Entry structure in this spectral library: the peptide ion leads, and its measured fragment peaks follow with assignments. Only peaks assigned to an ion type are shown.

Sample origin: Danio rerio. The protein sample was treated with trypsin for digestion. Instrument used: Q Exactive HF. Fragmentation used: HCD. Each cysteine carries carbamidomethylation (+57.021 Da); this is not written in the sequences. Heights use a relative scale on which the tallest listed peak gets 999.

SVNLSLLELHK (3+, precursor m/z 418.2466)
110.072 99 Imm-H
129.103 69 y1-H2O
147.113 123 y1
159.113 999 a2
187.108 185 b2
200.140 399 NL-CO internal
228.135 159 NL internal
251.152 49 LH internal
266.161 45 y2-H2O
284.172 142 y2
397.254 56 y3
526.298 133 y4
639.380 132 y5
752.463 74 y6
839.499 248 y7
Reliability: 99%

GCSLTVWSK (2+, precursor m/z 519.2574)
129.103 999 y1-H2O
130.087 174 y1-NH3
147.113 452 y1
218.060 422 b2
234.146 252 y2
401.729 375 y7-H2O++
402.224 167 y7-NH3++
420.226 421 y3
620.340 340 y5
733.433 153 y6
820.458 607 y7
962.470 179 y8-H2O
Reliability: 99%

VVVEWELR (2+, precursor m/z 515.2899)
158.093 78 y1-NH3
159.092 30 Imm-W
171.150 689 a2
175.119 267 y1
199.144 422 b2
201.124 194 VE-CO internal
215.140 369 EL-CO internal
225.125 54 EL-H2O internal
229.118 89 VE internal
243.135 121 EL internal
288.203 176 y2
298.213 37 b3
417.248 36 y3
586.302 44 y4-NH3
603.328 315 y4
732.368 371 y5
831.438 999 y6
930.507 110 y7
Reliability: 99%

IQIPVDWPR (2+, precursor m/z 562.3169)
159.092 128 Imm-W
175.119 241 y1
214.155 57 a2
225.124 154 b2-NH3
242.151 887 b2
355.236 48 b3
385.206 83 y6++
458.252 233 y3
573.286 59 y4
769.401 999 y6
882.482 332 y7
Reliability: 99%

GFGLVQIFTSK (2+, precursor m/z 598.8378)
120.081 987 Imm-F
129.102 203 y1-H2O
130.087 92 y1-NH3
143.118 177 GL-CO internal
147.113 179 y1
171.114 99 GL internal
177.103 999 a2
185.166 91 LV-CO internal
205.098 390 b2
213.160 70 LV internal
228.135 117 VQ internal
234.145 97 y2
242.150 79 QI internal
262.119 488 b3
335.193 163 y3
347.208 252 a4
375.202 102 b4
482.261 234 y4
595.344 263 y5
705.390 79 y6-H2O
706.385 87 y6-NH3
723.399 365 y6
822.475 601 y7
992.584 373 y9
Reliability: 99%

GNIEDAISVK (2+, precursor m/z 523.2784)
129.103 999 y1-H2O
130.087 55 y1-NH3
147.113 86 y1
155.045 31 b2-NH3
172.072 158 b2
333.213 71 y3
517.332 42 y5
632.364 108 y6
743.389 30 y7-H2O
761.404 137 y7
874.488 44 y8
Reliability: 99%